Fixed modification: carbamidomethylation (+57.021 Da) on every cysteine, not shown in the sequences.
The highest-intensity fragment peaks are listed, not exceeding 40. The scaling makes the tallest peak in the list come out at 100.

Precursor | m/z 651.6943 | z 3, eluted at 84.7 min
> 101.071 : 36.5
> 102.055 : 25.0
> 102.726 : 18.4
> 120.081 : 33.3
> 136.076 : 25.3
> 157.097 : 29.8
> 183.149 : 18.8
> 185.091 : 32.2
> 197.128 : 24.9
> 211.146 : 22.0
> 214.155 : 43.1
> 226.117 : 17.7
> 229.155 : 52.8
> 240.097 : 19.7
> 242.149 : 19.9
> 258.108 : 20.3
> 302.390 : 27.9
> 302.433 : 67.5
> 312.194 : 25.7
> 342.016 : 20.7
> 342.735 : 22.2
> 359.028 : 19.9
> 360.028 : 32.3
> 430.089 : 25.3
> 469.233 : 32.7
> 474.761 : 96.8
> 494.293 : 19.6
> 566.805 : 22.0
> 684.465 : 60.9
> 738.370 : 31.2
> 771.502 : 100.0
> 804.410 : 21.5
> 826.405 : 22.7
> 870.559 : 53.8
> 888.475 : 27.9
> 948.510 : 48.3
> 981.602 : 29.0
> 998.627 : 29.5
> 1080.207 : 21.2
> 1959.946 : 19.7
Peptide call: QLTSGPNQEQVSPLTLLK, 0.90
Modifications: none
Chemical formula: C85H145N23O29
Theoretical neutral mass: 1952.0579 Da
Error: +1.6 ppm
Matched intensity: 42%
Bond coverage: 6 of 17
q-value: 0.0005
Protein match: Alpha-2-antiplasmin (SERPINF2, P08697)
Residues: 34-51
Residues the ladder does not order: Q1-L2, T3-Q8, P13-K18
Peak annotations:
> 101.071 : 36.5 a1
> 102.055 : 25.0 immonium E
> 102.726 : 18.4 ?
> 120.081 : 33.3 ?
> 136.076 : 25.3 ?
> 157.097 : 29.8 ?
> 183.149 : 18.8 ?
> 185.091 : 32.2 ?
> 197.128 : 24.9 ?
> 211.146 : 22.0 ?
> 214.155 : 43.1 a2
> 226.117 : 17.7 ?
> 229.155 : 52.8 y4-NH3²⁺
> 240.097 : 19.7 ?
> 242.149 : 19.9 b2
> 258.108 : 20.3 ?
> 302.390 : 27.9 ?
> 302.433 : 67.5 ?
> 312.194 : 25.7 int. PLT
> 342.016 : 20.7 ?
> 342.735 : 22.2 y6²⁺
> 359.028 : 19.9 ?
> 360.028 : 32.3 ?
> 430.089 : 25.3 ?
> 469.233 : 32.7 b5-H2O
> 474.761 : 96.8 ?
> 494.293 : 19.6 ?
> 566.805 : 22.0 ?
> 684.465 : 60.9 y6
> 738.370 : 31.2 ?
> 771.502 : 100.0 y7
> 804.410 : 21.5 ?
> 826.405 : 22.7 b8
> 870.559 : 53.8 y8
> 888.475 : 27.9 ?
> 948.510 : 48.3 ?
> 981.602 : 29.0 y9-NH3
> 998.627 : 29.5 y9
> 1080.207 : 21.2 ?
> 1959.946 : 19.7 ?

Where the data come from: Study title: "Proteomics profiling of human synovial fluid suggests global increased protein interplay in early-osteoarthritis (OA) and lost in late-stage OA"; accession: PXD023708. The sample was taken from Homo sapiens. Sample details: material: synovial fluid; clinical group: knee osteoarthritis. The protease used was trypsin. These are HCD spectra acquired on Q Exactive HF-X.